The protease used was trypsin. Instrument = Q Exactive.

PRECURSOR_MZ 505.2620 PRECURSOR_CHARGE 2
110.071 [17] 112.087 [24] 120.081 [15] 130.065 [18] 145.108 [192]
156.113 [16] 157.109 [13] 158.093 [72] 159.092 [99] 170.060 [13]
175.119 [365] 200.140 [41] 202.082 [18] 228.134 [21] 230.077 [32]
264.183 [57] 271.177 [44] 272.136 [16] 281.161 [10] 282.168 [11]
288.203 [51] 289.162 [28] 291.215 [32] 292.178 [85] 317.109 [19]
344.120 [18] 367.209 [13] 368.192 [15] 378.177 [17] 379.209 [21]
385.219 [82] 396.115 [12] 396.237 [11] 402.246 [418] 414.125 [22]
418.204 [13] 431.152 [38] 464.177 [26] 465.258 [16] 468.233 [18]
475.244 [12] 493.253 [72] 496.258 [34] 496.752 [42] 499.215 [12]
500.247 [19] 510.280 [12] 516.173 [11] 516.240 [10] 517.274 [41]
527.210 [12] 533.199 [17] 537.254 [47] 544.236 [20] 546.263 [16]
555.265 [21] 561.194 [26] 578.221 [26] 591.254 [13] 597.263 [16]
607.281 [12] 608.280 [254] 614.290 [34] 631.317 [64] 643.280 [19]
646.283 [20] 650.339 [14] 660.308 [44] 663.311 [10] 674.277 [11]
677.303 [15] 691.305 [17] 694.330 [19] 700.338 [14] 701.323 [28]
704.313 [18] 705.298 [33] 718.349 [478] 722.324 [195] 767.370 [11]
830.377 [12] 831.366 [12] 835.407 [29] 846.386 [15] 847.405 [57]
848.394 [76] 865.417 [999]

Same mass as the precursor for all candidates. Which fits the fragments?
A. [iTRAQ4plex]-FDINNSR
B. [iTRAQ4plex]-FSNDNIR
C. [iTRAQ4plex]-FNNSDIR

Option B. Matched fragment ions of the b and y series: 4 for A, 12 for B and 6 for C.

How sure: 0.99
Assignments: [(112.087, "imm(R-NH3)"), (120.081, "imm(F)"), (145.108, "tag ion"), (157.109, "y1-H2O+"), (158.093, "y1-NH3+"), (175.119, "y1+"), (200.140, "internal-NI-CO"), (202.082, "internal-SN"), (228.134, "internal-NI"), (230.077, "internal-ND"), (264.183, "a1+"), (271.177, "y2-NH3+"), (288.203, "y2+"), (292.178, "b1+"), (317.109, "internal-SND"), (344.120, "internal-NDN"), (379.209, "b2+"), (385.219, "y3-NH3+"), (402.246, "y3+"), (431.152, "internal-SNDN"), (465.258, "a3+"), (475.244, "b3-H2O+"), (493.253, "b3+"), (496.258, "p-H2O++"), (496.752, "p-NH3++"), (500.247, "y4-NH3+"), (517.274, "y4+"), (591.254, "b4-NH3+"), (608.280, "b4+"), (614.290, "y5-NH3+"), (631.317, "y5+"), (694.330, "a5+"), (700.338, "y6-H2O+"), (701.323, "y6-NH3+"), (704.313, "b5-H2O+"), (705.298, "b5-NH3+"), (718.349, "y6+"), (722.324, "b5+"), (835.407, "b6+")]